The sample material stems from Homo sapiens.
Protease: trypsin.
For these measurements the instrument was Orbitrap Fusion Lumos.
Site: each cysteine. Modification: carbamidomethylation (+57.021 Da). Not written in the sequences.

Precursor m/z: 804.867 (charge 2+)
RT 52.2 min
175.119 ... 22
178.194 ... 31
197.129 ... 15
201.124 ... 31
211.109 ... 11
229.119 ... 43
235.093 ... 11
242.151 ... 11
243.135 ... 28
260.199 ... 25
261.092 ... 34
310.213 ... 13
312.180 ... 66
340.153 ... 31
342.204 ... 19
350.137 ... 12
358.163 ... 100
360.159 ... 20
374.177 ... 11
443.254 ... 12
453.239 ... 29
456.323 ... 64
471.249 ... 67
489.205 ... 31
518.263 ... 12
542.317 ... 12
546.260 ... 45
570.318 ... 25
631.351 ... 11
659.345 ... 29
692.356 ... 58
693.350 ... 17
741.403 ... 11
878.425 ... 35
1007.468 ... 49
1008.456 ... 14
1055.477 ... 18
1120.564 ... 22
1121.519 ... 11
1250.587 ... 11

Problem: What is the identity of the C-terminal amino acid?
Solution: R, arginine.

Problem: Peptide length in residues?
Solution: 14 amino acid residues.

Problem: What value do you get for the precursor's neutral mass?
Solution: Take the m/z, subtract 1.00728, multiply what remains by 2, and you get 1607.719 Da.

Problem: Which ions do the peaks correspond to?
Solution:
175.119: y1
201.124: a2
211.109: b2-18
229.119: b2
312.180: y2
360.159: b3
374.177: internal IME
489.205: b4
692.356: y6
878.425: y8
1007.468: y9
1120.564: y10

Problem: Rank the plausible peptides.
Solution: DIMEIEGEPAPDHR
Conf.: 99%

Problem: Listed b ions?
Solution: b2, b3 and b4.